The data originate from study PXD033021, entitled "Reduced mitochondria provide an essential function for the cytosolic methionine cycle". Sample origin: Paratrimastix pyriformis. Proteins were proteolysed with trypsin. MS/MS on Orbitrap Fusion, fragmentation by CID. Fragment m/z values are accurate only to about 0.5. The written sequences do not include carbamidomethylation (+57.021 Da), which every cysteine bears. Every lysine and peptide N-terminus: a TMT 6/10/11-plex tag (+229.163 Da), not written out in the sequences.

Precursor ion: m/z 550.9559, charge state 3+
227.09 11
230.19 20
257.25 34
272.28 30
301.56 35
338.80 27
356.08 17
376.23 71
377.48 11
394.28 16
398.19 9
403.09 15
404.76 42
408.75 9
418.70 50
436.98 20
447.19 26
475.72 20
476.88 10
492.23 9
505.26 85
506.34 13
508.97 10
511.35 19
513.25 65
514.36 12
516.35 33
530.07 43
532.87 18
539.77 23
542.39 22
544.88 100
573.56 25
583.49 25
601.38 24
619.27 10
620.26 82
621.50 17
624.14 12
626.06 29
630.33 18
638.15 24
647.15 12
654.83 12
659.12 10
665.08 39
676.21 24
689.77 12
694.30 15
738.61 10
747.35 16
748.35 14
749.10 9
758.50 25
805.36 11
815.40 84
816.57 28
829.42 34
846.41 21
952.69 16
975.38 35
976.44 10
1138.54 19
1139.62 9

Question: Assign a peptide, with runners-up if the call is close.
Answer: DFQPEEYHK
Estimated probability: 99%

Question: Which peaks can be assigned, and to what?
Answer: 257.25 -> y2++, 376.23 -> y1, 394.28 -> y4-H2O++, 403.09 -> y4++, 492.23 -> b2, 513.25 -> y2, 514.36 -> y2 M+1, 516.35 -> y6++, 544.88 -> prec-H2O+++, 620.26 -> b3, 638.15 -> b8++, 676.21 -> y3, 805.36 -> y4, 846.41 -> b5, 975.38 -> b6, 976.44 -> b6 M+1, 1138.54 -> b7, 1139.62 -> b7 M+1

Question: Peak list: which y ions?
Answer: y1, y2, y3, y4 and y6.